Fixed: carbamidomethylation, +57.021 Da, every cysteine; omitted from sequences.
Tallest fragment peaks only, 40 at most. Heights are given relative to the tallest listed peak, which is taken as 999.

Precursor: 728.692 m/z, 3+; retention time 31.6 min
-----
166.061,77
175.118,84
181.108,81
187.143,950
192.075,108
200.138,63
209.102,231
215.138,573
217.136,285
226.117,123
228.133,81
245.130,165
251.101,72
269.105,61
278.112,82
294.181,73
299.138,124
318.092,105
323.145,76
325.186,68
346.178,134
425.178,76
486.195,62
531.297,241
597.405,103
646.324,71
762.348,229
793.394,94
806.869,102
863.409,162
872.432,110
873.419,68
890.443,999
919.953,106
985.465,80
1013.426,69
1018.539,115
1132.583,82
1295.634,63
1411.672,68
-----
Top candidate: TLMILSDDYNKPFDNNRK
Estimated probability: 99%
Could also be: n/a
Mods: none
Calculated monoisotopic mass: 2183.0681 Da
Intensity explained: 70%
Backbone bonds with an ion: 11 of 17
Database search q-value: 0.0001
Protein's organism: Flavobacterium johnsoniae
Precursor neutral mass: 2183.054 Da
Residues whose order the peaks leave open: T1-L2, S6-D8, N15-K18
Peak labels: 187.143 is a_2, 215.138 is b_2, 217.136 is internal-LM-CO, 245.130 is internal-LM, 278.112 is internal-YN, 318.092 is internal-SDD, 346.178 is b_3, 531.297 is y_4, 646.324 is y_5, 793.394 is y_6, 806.869 is y_13++, 863.409 is y_14++, 872.432 is y_7-H2O, 873.419 is y_7-NH3, 890.443 is y_7, 919.953 is y_15++, 985.465 is y_16++, 1018.539 is y_8, 1132.583 is y_9, 1295.634 is y_10

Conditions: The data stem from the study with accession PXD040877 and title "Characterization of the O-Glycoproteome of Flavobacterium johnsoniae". Source species: Flavobacterium johnsoniae UW101. Sample conditions: strain: UW101; material: soluble fraction; extract: SDS-PAGE gel bands, trypsin digest. For digestion, trypsin was used. Mass spectrometer: Orbitrap Fusion Lumos.